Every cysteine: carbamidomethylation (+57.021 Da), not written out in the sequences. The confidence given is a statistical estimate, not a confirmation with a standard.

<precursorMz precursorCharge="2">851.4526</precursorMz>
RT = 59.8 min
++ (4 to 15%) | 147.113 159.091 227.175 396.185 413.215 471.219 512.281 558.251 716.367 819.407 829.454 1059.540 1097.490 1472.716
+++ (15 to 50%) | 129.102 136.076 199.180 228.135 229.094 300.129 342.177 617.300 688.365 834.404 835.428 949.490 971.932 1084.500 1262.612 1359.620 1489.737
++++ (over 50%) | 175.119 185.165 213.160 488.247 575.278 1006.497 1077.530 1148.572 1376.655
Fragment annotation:
- 175.119: y_1 +R
- 488.247: y_4 +PSE
- 575.278: y_5 +S
- 688.365: y_6 +I
- 835.428: y_7 +F
- 1006.497: y_9 +GN
- 1077.530: y_10 +A
- 1148.572: y_11 +A
- 1262.612: y_12 +N
- 1376.655: y_13 +N
- 1489.737: y_14 +I
- 213.160: b_2 +IV
- 471.219: y_4-NH3
- 558.251: y_5-NH3
- 1359.620: y_13-NH3
- 1472.716: y_14-NH3
- 185.165: a_2
- 228.135: int(IN)
- 229.094: int(NN)
- 300.129: int(NNA)
- 342.177: int(INN)
- 413.215: int(INNA)
Top candidate: IVINNAAGNFISPSER
P(correct): 0.99
Elemental formula: C74H120N22O24; Theoretical neutral mass: 1700.8846 Da; Precursor mass error: +3.6 ppm; Bond coverage: 11 of 15; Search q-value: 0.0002; From protein: 2,4-dienoyl-CoA reductase, mitochondrial (DPMN_170479, A0A9D4DZC3); Protein positions: 90-105; Organism: Dreissena polymorpha

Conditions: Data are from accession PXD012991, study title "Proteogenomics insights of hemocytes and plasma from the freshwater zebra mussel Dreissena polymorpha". The material is from Dreissena polymorpha. The digest was prepared with trypsin. Instrument used: Q Exactive.